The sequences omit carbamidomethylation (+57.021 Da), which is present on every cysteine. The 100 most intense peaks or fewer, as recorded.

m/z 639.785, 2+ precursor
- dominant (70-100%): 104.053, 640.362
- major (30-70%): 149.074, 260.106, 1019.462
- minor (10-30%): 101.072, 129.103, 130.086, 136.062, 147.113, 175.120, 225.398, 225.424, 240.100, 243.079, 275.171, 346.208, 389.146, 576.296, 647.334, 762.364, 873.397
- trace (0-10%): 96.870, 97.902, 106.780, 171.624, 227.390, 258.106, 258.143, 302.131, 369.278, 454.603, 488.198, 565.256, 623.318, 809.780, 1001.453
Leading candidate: MQEQDATEAQK
Confidence in the match: 0.99
Modifications: none
Formula: C50H83N15O22S
Intensity explained: 59%
Protein: rRNA-processing protein EBP2 (EBP2, P36049)
Residues: 91-101
Measured neutral mass: 1277.555 Da
Order not fixed by the main ion series: M1-Q2, T7-E8
Fragment assignments:
* 101.072 = immonium Q
* 104.053 = immonium M
* 129.103 = y1-18
* 130.086 = y1-17
* 147.113 = y1
* 243.079 = b2-17
* 258.106 = int. QE
* 258.143 = y2-17
* 260.106 = b2
* 275.171 = y2
* 346.208 = y3
* 389.146 = b3
* 565.256 = y10-18^2
* 576.296 = y5
* 647.334 = y6
* 762.364 = y7
* 873.397 = y8-17
* 1001.453 = y9-18
* 1019.462 = y9

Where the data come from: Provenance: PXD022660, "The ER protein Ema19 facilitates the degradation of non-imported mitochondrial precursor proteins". Organisms in this study: Chlamydomonas reinhardtii and Saccharomyces cerevisiae. Sample details: material: cell lysate; medium: full medium with 2% glucose; extract: GFP-Trap co-immunoprecipitation, on-bead tryptic digest. Enzymatic digestion was performed using trypsin. Source instrument: Q Exactive HF. Processing: isotope clusters collapsed and converted to charge 1; other peaks left as measured.